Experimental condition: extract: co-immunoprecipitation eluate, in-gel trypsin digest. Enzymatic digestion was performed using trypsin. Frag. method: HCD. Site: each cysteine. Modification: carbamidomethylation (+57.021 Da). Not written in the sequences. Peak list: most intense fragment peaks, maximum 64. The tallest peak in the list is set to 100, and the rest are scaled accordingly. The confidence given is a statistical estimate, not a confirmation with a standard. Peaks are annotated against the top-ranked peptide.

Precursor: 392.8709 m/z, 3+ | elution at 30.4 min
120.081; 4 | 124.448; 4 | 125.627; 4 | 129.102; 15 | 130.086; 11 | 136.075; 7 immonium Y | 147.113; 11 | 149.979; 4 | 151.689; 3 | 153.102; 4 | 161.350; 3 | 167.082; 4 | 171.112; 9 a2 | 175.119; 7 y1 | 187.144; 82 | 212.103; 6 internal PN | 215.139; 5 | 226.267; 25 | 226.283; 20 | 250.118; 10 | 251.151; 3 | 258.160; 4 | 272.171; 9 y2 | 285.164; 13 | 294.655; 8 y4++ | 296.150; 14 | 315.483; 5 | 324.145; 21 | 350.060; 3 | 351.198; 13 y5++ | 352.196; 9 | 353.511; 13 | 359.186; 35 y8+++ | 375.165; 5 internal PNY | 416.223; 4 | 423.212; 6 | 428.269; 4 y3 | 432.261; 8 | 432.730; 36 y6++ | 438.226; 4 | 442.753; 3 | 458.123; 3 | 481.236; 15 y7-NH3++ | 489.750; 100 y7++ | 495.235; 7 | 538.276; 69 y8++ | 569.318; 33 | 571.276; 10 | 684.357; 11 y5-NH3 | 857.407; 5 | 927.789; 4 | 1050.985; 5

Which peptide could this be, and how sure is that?
TPNYICRPR
Confidence: near certain